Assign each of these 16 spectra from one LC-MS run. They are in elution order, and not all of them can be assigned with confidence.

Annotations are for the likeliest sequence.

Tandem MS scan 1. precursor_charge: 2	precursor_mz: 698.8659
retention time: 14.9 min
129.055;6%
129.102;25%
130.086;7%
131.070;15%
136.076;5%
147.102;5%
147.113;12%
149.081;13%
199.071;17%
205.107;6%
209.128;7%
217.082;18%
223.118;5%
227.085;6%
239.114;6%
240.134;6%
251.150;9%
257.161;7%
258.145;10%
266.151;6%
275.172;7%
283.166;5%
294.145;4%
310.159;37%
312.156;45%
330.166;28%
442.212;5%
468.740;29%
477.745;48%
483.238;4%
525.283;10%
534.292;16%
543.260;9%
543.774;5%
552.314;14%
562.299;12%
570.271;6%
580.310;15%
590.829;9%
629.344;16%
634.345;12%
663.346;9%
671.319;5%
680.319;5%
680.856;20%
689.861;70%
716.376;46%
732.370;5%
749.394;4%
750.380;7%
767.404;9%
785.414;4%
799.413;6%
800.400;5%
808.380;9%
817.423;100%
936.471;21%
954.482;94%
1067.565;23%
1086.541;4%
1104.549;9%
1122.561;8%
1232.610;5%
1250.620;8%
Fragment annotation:
| m/z | ion |
|---|---|
| 129.102 | y1-H2O |
| 130.086 | y1-NH3 |
| 147.113 | y1 |
| 199.071 | b2-H2O |
| 217.082 | b2 |
| 239.114 | internal HT |
| 251.150 | internal LH |
| 257.161 | y2-H2O |
| 258.145 | y2-NH3 |
| 275.172 | y2 |
| 312.156 | b3-H2O |
| 330.166 | b3 |
| 442.212 | internal SK(bio) |
| 468.740 | y6-H2O++ |
| 477.745 | y6++ |
| 483.238 | internal K(bio)Q |
| 525.283 | y7-H2O++ |
| 534.292 | y7++ |
| 543.260 | internal TSK(bio) |
| 552.314 | a5 |
| 562.299 | b5-H2O |
| 570.271 | internal SK(bio)Q |
| 580.310 | b5 |
| 590.829 | y8++ |
| 629.344 | y3 |
| 634.345 | y9++ |
| 663.346 | b6-H2O |
| 671.319 | internal TSK(bio)Q |
| 680.319 | internal HTSK(bio) |
| 689.861 | prec-H2O++ |
| 716.376 | y4 |
| 750.380 | b7-H2O |
| 799.413 | y5-H2O |
| 800.400 | y5-NH3 |
| 817.423 | y5 |
| 936.471 | y6-H2O |
| 954.482 | y6 |
| 1067.565 | y7 |
| 1104.549 | b8-H2O |
| 1122.561 | b8 |
| 1232.610 | b9-H2O |
| 1250.620 | b9 |
Proposed peptide: ESLLHTSK(bio)QK, very likely, 90%

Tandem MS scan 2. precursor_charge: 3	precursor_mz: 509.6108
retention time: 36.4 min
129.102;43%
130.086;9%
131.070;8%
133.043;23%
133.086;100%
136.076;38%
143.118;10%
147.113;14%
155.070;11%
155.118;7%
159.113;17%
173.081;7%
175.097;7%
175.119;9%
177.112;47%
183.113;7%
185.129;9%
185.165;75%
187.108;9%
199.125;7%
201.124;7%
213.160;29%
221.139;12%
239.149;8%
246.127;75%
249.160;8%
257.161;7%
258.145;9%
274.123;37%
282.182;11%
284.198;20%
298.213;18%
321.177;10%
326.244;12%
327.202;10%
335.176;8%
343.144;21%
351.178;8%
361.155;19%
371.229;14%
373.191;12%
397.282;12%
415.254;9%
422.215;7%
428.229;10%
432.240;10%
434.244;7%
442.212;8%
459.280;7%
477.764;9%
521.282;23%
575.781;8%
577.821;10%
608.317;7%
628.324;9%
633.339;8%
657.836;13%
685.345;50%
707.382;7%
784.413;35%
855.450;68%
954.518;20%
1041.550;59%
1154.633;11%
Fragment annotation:
| m/z | ion |
|---|---|
| 129.102 | y1-H2O |
| 130.086 | y1-NH3 |
| 133.043 | Imm-C(cam) |
| 147.113 | y1 |
| 185.165 | a2 |
| 213.160 | b2 |
| 258.145 | internal SVA |
| 327.202 | internal VAVG |
| 335.176 | y3 |
| 343.144 | internal C(cam)LS-H2O |
| 351.178 | internal VGH(cam) |
| 361.155 | internal C(cam)LS |
| 371.229 | internal LSVA |
| 373.191 | b3 |
| 422.215 | internal AVGH(cam) |
| 428.229 | y8++ |
| 434.244 | y4 |
| 477.764 | y9++ |
| 521.282 | y10++ |
| 577.821 | y11++ |
| 628.324 | y5 |
| 657.836 | y12++ |
| 685.345 | y6 |
| 784.413 | y7 |
| 855.450 | y8 |
| 954.518 | y9 |
| 1041.550 | y10 |
| 1154.633 | y11 |
Proposed peptide: VLC(cam)LSVAVGH(cam)VGMK, very likely, 90%

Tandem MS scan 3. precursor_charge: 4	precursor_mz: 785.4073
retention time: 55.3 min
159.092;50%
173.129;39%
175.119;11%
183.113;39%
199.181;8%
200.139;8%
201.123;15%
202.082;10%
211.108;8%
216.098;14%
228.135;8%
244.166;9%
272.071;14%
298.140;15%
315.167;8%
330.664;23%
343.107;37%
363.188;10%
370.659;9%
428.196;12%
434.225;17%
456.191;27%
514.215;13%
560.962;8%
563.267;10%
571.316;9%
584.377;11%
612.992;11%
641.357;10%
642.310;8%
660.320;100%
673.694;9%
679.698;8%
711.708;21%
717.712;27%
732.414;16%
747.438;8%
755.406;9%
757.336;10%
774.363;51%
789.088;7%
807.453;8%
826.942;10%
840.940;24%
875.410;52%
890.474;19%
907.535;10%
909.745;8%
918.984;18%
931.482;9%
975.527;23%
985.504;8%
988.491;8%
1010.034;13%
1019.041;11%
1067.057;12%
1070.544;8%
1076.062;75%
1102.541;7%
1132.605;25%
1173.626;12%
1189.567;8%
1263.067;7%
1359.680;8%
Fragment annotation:
| m/z | ion |
|---|---|
| 173.129 | internal IS-CO |
| 183.113 | internal IS-H2O |
| 200.139 | internal NL-CO |
| 201.123 | internal IS |
| 202.082 | internal SN |
| 216.098 | internal TN |
| 228.135 | internal NL |
| 272.071 | b2 |
| 298.140 | internal PEA |
| 315.167 | internal ISN |
| 330.664 | y6++ |
| 343.107 | b3 |
| 363.188 | y3 |
| 428.196 | a4 |
| 434.225 | y4 |
| 456.191 | b4 |
| 514.215 | internal PEATD |
| 560.962 | b14+++ |
| 563.267 | y5 |
| 612.992 | b16+++ |
| 642.310 | y6-H2O |
| 660.320 | y6 |
| 679.698 | b18+++ |
| 717.712 | b19+++ |
| 755.406 | b20+++ |
| 757.336 | y7-NH3 |
| 774.363 | y7 |
| 789.088 | b21+++ |
| 807.453 | b7-H2O |
| 840.940 | b14++ |
| 875.410 | y8 |
| 890.474 | b15++ |
| 918.984 | b16++ |
| 975.527 | b17++ |
| 985.504 | y18++ |
| 988.491 | y9 |
| 1010.034 | b18-H2O++ |
| 1019.041 | b18++ |
| 1067.057 | b19-H2O++ |
| 1070.544 | b9 |
| 1076.062 | b19++ |
| 1102.541 | y10 |
| 1132.605 | b20++ |
| 1189.567 | y11 |
| 1359.680 | y13 |
Proposed peptide: C(cam)Q(-nh3)ALLKKNMVFNLHVGISNLTNPEATDK, likely, 75%

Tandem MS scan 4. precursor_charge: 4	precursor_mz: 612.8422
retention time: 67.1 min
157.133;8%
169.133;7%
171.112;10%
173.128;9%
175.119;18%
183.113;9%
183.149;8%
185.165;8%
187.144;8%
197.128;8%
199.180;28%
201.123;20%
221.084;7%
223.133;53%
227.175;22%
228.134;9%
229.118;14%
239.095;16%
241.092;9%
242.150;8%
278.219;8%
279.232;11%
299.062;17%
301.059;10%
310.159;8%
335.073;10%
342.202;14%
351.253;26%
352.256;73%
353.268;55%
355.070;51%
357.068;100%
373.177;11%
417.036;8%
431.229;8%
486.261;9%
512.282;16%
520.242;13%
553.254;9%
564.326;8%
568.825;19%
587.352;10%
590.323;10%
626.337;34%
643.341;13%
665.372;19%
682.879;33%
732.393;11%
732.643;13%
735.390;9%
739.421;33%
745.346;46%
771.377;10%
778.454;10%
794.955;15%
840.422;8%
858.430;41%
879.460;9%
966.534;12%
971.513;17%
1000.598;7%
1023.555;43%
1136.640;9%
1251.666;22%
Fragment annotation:
| m/z | ion |
|---|---|
| 175.119 | y1 |
| 342.202 | internal DLI |
| 373.177 | b8++ |
| 486.261 | b5 |
| 512.282 | y9++ |
| 564.326 | y4 |
| 568.825 | y10++ |
| 626.337 | y11++ |
| 665.372 | y5 |
| 682.879 | y12++ |
| 739.421 | y13++ |
| 745.346 | b8 |
| 778.454 | y6 |
| 840.422 | b9-H2O |
| 858.430 | b9 |
| 966.534 | y8 |
| 971.513 | b10 |
| 1023.555 | y9 |
| 1136.640 | y10 |
| 1251.666 | y11 |
Proposed peptide: (cam)-SAKAASGDLIIIDLGSTLTNFKR, long shot, 25%; SAK(cam)AASGDLIIIDLGSTLTNFKR, long shot, 25%; SAKAASGD(cam)LIIIDLGSTLTNFKR, long shot, 5%

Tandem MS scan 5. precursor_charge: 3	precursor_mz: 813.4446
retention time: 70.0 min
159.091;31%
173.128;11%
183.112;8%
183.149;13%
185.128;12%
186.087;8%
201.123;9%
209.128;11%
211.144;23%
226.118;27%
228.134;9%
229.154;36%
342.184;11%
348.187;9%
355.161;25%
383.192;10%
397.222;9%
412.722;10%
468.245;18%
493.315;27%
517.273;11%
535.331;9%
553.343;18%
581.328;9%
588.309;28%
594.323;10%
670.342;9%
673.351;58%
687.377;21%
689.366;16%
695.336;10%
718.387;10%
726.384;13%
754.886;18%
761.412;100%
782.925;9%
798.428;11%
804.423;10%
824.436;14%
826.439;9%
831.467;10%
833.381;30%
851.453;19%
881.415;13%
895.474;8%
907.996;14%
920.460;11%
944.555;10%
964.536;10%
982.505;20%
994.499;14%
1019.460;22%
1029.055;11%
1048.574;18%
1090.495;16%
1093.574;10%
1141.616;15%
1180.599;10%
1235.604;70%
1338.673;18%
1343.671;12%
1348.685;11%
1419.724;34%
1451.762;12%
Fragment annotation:
| m/z | ion |
|---|---|
| 228.134 | internal VAG |
| 355.161 | internal PQE |
| 412.722 | y9++ |
| 468.245 | internal PQEI |
| 517.273 | y6 |
| 581.328 | internal PQEII |
| 588.309 | y7 |
| 687.377 | y8 |
| 718.387 | internal PQEIIH |
| 726.384 | y16++ |
| 761.412 | y23+++ |
| 782.925 | y17++ |
| 824.436 | y9 |
| 851.453 | y18++ |
| 895.474 | y10 |
| 907.996 | y19++ |
| 964.536 | y20++ |
| 982.505 | y11 |
| 1029.055 | y21++ |
| 1141.616 | y23++ |
| 1338.673 | y15 |
| 1451.762 | y16 |
Proposed peptide: GVPQEIIHLIGQ(deam)GISAHVAGAAGNK, very likely, 95%

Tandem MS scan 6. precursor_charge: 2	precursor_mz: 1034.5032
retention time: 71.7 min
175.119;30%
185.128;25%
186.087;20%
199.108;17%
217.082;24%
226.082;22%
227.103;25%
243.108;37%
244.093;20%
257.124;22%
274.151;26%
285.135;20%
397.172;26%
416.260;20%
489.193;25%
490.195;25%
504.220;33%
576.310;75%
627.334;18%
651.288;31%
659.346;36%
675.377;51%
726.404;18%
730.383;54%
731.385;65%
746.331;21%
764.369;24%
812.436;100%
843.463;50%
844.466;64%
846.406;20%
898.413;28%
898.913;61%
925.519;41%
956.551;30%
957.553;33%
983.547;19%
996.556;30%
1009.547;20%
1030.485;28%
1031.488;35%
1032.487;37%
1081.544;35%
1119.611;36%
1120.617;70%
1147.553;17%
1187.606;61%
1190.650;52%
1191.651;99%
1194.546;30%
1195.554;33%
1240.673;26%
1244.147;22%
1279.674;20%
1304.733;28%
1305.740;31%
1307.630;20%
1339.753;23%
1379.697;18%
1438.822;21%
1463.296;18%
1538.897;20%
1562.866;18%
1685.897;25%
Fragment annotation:
| m/z | ion |
|---|---|
| 185.128 | b2 |
| 504.220 | y5 |
| 651.288 | y6 |
| 764.369 | y7 |
| 1081.544 | y10 |
| 1379.697 | y13 |
Proposed peptide: LADQC(cam)TGLQGFLIFHSFGG, very likely, 90%

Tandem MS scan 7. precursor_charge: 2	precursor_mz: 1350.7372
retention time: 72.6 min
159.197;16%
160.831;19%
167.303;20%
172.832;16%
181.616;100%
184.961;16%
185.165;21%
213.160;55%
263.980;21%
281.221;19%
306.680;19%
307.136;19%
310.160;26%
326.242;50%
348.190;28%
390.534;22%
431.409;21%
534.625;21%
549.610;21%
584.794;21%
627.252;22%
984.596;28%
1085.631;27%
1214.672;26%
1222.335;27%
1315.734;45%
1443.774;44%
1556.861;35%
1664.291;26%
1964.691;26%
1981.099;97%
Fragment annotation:
| m/z | ion |
|---|---|
| 185.165 | a2 |
| 213.160 | b2 |
| 326.242 | b3 |
| 348.190 | internal IFS |
| 984.596 | y7 |
| 1085.631 | y8 |
| 1214.672 | y9 |
| 1315.734 | y10 |
| 1443.774 | y11 |
| 1556.861 | y12 |
| 1981.099 | y16 |
Proposed peptide: IVIFSC(cam)PVDIIQTETK(bio)GTVLIK, long shot, 35%

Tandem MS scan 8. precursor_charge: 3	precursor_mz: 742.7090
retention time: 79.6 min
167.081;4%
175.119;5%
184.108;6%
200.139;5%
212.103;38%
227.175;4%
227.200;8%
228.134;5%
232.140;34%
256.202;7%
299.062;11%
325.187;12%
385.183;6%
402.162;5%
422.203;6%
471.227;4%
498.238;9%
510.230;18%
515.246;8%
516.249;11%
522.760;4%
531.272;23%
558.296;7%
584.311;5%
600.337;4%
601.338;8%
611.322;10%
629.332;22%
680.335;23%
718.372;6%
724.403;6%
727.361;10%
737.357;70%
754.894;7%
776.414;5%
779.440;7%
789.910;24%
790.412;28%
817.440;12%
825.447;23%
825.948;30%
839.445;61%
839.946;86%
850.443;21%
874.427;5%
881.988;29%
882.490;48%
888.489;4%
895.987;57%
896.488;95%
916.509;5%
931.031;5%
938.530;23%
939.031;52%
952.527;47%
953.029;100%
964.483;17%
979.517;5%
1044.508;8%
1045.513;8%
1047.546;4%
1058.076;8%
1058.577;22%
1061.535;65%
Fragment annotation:
| m/z | ion |
|---|---|
| 256.202 | a2 |
| 718.372 | y7 |
| 727.361 | b7 |
| 817.440 | y8 |
| 874.427 | b8 |
| 916.509 | y9 |
| 1047.546 | y10 |
Proposed peptide: (cam)-IIGADAEFFSAMVVDAAQSVK, long shot, 25%

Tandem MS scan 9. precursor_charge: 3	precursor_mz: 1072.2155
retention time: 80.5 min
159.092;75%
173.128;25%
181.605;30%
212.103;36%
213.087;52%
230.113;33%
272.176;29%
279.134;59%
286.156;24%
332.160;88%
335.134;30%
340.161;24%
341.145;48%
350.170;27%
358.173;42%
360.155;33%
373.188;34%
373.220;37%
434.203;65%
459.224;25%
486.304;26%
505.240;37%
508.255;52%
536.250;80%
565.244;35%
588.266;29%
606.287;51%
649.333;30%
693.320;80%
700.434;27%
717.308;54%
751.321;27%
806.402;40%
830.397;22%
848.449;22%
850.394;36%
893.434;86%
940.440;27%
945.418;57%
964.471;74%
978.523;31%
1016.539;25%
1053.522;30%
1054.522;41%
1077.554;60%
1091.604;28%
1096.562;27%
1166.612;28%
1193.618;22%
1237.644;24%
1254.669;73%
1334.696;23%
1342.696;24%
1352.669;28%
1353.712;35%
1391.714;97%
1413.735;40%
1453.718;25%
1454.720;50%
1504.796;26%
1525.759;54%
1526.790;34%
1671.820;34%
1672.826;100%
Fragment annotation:
| m/z | ion |
|---|---|
| 159.092 | Imm-W |
| 335.134 | b2 |
| 373.220 | y3 |
| 434.203 | b3 |
| 486.304 | y4 |
| 565.244 | b4 |
| 700.434 | y6 |
| 751.321 | b5 |
| 850.394 | b6 |
| 978.523 | y8 |
| 1091.604 | y9 |
| 1237.644 | y10-NH3 |
| 1254.669 | y10 |
Proposed peptide: (cam)-YNVMWVQGSSVAGPTGGLVYIYDTILPTR, toss-up, 40%

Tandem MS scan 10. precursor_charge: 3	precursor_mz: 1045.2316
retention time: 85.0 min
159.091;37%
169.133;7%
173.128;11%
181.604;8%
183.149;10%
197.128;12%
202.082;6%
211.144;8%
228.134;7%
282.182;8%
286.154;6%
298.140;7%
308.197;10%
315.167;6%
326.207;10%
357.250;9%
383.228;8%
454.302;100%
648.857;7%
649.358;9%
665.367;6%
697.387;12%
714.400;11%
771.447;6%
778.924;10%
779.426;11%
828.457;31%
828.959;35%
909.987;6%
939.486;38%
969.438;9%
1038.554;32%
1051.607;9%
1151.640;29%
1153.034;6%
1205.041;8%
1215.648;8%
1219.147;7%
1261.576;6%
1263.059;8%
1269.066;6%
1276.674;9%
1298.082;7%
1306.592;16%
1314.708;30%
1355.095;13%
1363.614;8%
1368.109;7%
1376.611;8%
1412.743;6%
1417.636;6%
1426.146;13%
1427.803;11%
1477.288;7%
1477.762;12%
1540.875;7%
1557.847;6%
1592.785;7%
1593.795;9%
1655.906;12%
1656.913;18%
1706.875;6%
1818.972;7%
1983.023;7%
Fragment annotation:
| m/z | ion |
|---|---|
| 169.133 | a2 |
| 183.149 | internal PI-CO |
| 197.128 | b2 |
| 202.082 | internal SN |
| 211.144 | internal PI |
| 282.182 | internal PIA |
| 308.197 | internal PPI |
| 357.250 | y3 |
| 454.302 | y4 |
| 648.857 | b13-H2O++ |
| 649.358 | b13-H2O++ 13C |
| 697.387 | y6 |
| 714.400 | b14++ |
| 828.457 | b16++ |
| 828.959 | b16++ 13C |
| 909.987 | b17++ |
| 939.486 | y8 |
| 1038.554 | y9 |
| 1151.640 | b12 |
| 1314.708 | b13 |
| 1427.803 | b14 |
| 1477.762 | y12 |
| 1540.875 | b15 |
| 1592.785 | y13 |
| 1593.795 | y13 13C |
| 1655.906 | b16 |
| 1656.913 | b16 13C |
| 1818.972 | b17 |
Proposed peptide: VPIASNAVRAATYLLDYYLVNQNEPPIK via the M+1 peak, very likely, 90%

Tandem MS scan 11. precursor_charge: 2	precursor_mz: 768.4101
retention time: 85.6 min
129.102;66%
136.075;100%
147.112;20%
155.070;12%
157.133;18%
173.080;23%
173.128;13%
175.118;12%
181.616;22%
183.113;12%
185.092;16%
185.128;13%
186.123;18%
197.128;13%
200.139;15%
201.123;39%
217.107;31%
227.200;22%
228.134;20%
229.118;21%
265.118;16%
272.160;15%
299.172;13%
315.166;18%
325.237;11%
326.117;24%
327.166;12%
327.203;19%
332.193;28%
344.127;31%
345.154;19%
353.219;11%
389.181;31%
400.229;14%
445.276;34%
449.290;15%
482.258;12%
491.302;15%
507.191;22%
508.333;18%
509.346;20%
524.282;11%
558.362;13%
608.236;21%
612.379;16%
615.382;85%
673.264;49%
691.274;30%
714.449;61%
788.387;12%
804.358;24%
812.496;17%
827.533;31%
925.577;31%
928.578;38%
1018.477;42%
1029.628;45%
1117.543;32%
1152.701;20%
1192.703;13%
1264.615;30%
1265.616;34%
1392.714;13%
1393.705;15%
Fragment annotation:
| m/z | ion |
|---|---|
| 129.102 | y1-H2O |
| 136.075 | Imm-Y |
| 147.112 | y1 |
| 200.139 | y2-H2O |
| 201.123 | y2-NH3 |
| 228.134 | internal LN |
| 265.118 | internal YT |
| 299.172 | internal LNA |
| 315.166 | y3-NH3 |
| 326.117 | b3-H2O |
| 332.193 | y3 |
| 344.127 | b3 |
| 445.276 | y4 |
| 507.191 | b4 |
| 558.362 | y5 |
| 608.236 | b5 |
| 615.382 | y6 |
| 691.274 | b6-H2O |
| 714.449 | y7 |
| 804.358 | b7-H2O |
| 827.533 | y8 |
| 928.578 | y9 |
| 1029.628 | y10 |
Proposed peptide: C(pyrocam)TVYTTLVGLLNAK, likely, 70%

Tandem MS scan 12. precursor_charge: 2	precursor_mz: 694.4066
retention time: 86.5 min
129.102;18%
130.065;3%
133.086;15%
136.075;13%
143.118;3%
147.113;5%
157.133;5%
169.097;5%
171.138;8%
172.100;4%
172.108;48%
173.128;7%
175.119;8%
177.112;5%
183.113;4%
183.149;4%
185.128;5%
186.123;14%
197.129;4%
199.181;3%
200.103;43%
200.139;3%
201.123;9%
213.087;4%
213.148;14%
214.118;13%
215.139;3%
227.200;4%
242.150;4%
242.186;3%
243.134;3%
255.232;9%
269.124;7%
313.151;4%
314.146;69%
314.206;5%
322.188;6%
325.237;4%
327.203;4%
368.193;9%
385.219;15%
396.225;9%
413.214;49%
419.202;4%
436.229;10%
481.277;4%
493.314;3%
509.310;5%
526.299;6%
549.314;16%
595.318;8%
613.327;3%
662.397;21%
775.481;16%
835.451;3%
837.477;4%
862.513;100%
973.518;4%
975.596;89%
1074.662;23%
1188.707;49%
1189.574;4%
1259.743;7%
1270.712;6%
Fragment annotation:
| m/z | ion |
|---|---|
| 172.108 | a2 |
| 173.128 | internal IS-CO |
| 175.119 | y1 |
| 183.113 | internal IS-H2O |
| 186.123 | internal NV-CO |
| 200.103 | b2 |
| 201.123 | internal IS |
| 214.118 | internal NV |
| 314.146 | b3 |
| 314.206 | internal ISL |
| 322.188 | y2 |
| 327.203 | internal NVI |
| 385.219 | a4 |
| 413.214 | b4 |
| 419.202 | y3-NH3 |
| 436.229 | y3 |
| 526.299 | b5 |
| 549.314 | y4 |
| 595.318 | b6-H2O |
| 613.327 | b6 |
| 662.397 | y5 |
| 775.481 | y6 |
| 862.513 | y7 |
| 975.596 | y8 |
| 1074.662 | y9 |
| 1188.707 | y10 |
| 1259.743 | y11 |
Proposed peptide: (cam)-AANVISLLLNFR, very likely, 90%

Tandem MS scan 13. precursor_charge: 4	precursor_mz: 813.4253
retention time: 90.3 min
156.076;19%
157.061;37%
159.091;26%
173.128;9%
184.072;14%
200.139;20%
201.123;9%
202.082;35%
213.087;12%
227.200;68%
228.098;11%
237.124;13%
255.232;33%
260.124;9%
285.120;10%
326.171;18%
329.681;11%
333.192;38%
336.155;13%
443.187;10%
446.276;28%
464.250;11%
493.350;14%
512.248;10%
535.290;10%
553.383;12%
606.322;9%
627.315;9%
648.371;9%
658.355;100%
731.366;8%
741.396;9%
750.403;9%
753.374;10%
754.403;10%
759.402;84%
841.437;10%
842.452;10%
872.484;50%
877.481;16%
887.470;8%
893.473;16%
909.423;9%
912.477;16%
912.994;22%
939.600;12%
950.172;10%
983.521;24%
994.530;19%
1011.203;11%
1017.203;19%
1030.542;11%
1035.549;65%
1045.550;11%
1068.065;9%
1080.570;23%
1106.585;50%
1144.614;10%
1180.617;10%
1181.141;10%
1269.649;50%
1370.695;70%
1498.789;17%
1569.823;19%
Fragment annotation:
| m/z | ion |
|---|---|
| 159.091 | Imm-W |
| 184.072 | b2-H2O |
| 200.139 | internal AK |
| 202.082 | b2 |
| 213.087 | internal PD |
| 260.124 | internal TGT |
| 285.120 | b3-H2O |
| 326.171 | internal PDL |
| 329.681 | y5++ |
| 333.192 | y2 |
| 336.155 | internal ATY |
| 443.187 | b5-H2O |
| 446.276 | y3 |
| 464.250 | internal KATY |
| 512.248 | internal PDLW |
| 658.355 | y5 |
| 741.396 | y6-H2O |
| 759.402 | y6 |
| 841.437 | b17++ |
| 872.484 | y7 |
| 877.481 | y15++ |
| 912.994 | y16++ |
| 983.521 | y27+++ |
| 994.530 | y17++ |
| 1017.203 | y28+++ |
| 1035.549 | y8 |
| 1080.570 | y19++ |
| 1106.585 | y9 |
| 1144.614 | y20++ |
| 1269.649 | y10 |
| 1370.695 | y11 |
| 1498.789 | y12 |
| 1569.823 | y13 |
Proposed peptide: (cam)-GSTGTLGNFAKATYAAIAKTYAYLTPDLWK, likely, 65%

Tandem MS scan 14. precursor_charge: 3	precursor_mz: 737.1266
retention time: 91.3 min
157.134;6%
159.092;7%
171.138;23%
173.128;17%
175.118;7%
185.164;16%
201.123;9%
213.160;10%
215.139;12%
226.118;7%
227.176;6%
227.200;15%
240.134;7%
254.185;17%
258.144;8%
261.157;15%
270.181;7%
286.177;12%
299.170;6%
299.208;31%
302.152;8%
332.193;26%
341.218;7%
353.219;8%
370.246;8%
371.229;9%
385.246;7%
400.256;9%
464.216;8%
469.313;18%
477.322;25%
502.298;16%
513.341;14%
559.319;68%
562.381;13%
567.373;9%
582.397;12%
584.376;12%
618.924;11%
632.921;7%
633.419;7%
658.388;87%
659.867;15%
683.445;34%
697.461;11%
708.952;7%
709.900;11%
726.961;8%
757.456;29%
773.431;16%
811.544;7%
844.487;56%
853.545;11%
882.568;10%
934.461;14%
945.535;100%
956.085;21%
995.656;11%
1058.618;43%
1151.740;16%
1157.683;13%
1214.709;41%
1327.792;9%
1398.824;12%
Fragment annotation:
| m/z | ion |
|---|---|
| 185.164 | internal VI-CO |
| 213.160 | internal VI |
| 215.139 | internal TL |
| 261.157 | y3 |
| 270.181 | internal IGV |
| 286.177 | internal TLA |
| 299.170 | internal GGLA |
| 299.208 | b2 |
| 332.193 | y4 |
| 341.218 | internal AIGV |
| 370.246 | internal AVKA |
| 371.229 | internal GVIT |
| 385.246 | internal TLAV |
| 400.256 | b3 |
| 502.298 | y6 |
| 513.341 | b4 |
| 559.319 | y7 |
| 567.373 | b11-H2O++ |
| 584.376 | b5 |
| 632.921 | b12++ |
| 633.419 | b12++ 13C |
| 658.388 | y8 |
| 683.445 | b6 |
| 726.961 | b14++ |
| 757.456 | y9 |
| 811.544 | b7 |
| 844.487 | y10 |
| 882.568 | b8 |
| 945.535 | y11 |
| 956.085 | y21++ |
| 995.656 | b9 |
| 1058.618 | y12 |
| 1151.740 | b11 |
| 1157.683 | y13 |
| 1214.709 | y14 |
| 1327.792 | y15 |
| 1398.824 | y16 |
Proposed peptide: IK(cam)TLAVKAIGVITSVVGGLAGGK, toss-up, 45%; (cam)-IKTLAVKAIGVITSVVGGLAGGK, long shot, 25%

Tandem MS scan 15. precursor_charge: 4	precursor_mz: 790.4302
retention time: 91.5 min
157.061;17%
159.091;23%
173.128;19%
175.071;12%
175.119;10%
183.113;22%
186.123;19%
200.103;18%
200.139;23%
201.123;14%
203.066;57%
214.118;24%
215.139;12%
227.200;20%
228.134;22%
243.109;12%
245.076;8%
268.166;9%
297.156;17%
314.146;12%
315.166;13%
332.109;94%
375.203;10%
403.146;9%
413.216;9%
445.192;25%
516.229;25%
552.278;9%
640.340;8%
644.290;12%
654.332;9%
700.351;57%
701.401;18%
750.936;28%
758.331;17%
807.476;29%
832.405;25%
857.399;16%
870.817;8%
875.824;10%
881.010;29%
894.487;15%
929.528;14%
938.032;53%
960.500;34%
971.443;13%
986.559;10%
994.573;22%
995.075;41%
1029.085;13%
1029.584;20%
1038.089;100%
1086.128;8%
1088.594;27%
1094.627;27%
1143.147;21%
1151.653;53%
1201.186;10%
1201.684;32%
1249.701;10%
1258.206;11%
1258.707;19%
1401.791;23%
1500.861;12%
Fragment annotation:
| m/z | ion |
|---|---|
| 159.091 | Imm-W |
| 173.128 | internal LS-CO |
| 175.071 | a2 |
| 175.119 | y1 |
| 183.113 | internal LS-H2O |
| 186.123 | internal NV-CO |
| 200.103 | internal AQ |
| 200.139 | internal NL-CO |
| 201.123 | internal LS |
| 203.066 | b2 |
| 214.118 | internal NV |
| 228.134 | internal NL |
| 243.109 | internal QN |
| 245.076 | internal DE |
| 297.156 | internal NLS-H2O |
| 314.146 | internal AQN |
| 315.166 | internal NLS |
| 332.109 | b3 |
| 375.203 | internal INF |
| 413.216 | internal AQNV |
| 445.192 | b4 |
| 516.229 | b5 |
| 644.290 | b6 |
| 701.401 | y11++ |
| 750.936 | y12++ |
| 758.331 | b7 |
| 807.476 | y13++ |
| 832.405 | y6 |
| 857.399 | b8 |
| 881.010 | y14++ |
| 938.032 | y15++ |
| 960.500 | y7 |
| 971.443 | b9 |
| 994.573 | y16++ |
| 995.075 | y16++ 13C |
| 1029.085 | y17-H2O++ |
| 1029.584 | y17-NH3++ |
| 1038.089 | y17++ |
| 1086.128 | y18-NH3++ |
| 1088.594 | y8 |
| 1094.627 | y18++ |
| 1143.147 | y19-NH3++ |
| 1151.653 | y19++ |
| 1201.186 | y20++ |
| 1201.684 | y9 |
| 1249.701 | y21-NH3++ |
| 1258.206 | y21++ |
| 1258.707 | y21++ 13C |
| 1401.791 | y11 |
| 1500.861 | y12 |
Proposed peptide: SDELAQNVNLSINFLVSLLKKNW(ox)QNVR, likely, 70%

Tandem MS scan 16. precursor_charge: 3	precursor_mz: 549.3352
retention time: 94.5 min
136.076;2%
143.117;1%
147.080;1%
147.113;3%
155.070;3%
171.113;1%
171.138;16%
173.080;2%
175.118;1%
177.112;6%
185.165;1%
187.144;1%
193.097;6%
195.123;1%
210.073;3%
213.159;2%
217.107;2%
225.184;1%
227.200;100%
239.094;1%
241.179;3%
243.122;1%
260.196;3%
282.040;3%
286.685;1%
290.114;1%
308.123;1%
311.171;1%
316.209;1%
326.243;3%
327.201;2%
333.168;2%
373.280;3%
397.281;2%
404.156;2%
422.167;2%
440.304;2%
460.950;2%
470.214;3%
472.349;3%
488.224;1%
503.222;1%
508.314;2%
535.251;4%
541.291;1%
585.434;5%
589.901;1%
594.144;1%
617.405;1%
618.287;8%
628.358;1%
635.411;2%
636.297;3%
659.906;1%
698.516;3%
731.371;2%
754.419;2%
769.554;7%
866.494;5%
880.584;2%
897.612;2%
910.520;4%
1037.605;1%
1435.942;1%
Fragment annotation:
| m/z | ion |
|---|---|
| 136.076 | Imm-Y |
| 147.113 | y1 |
| 187.144 | y3++ |
| 193.097 | a1 |
| 260.196 | y2 |
| 290.114 | b2-H2O |
| 308.123 | b2 |
| 326.243 | internal LLV |
| 373.280 | y3 |
| 397.281 | internal ALLV |
| 404.156 | b3-H2O |
| 422.167 | b3 |
| 472.349 | y4 |
| 535.251 | b4 |
| 585.434 | y5 |
| 618.287 | b5-H2O |
| 636.297 | b5 |
| 698.516 | y6 |
| 731.371 | b6-H2O |
| 769.554 | y7 |
| 880.584 | y8-NH3 |
| 897.612 | y8 |
Proposed peptide: (cam)-YSNLTLQALLVLLK, likely, 75%

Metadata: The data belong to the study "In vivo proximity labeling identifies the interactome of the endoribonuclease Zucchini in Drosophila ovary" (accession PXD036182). The sample was prepared from Drosophila melanogaster. Conditions of this sample: material: ovary; genotype: transgenic Zucchini-TurboID; treatment: bait: Zucchini-TurboID; extract: streptavidin-enriched biotinylated peptides. Proteins were proteolysed with trypsin. How were the spectra acquired? On Orbitrap Eclipse, using HCD.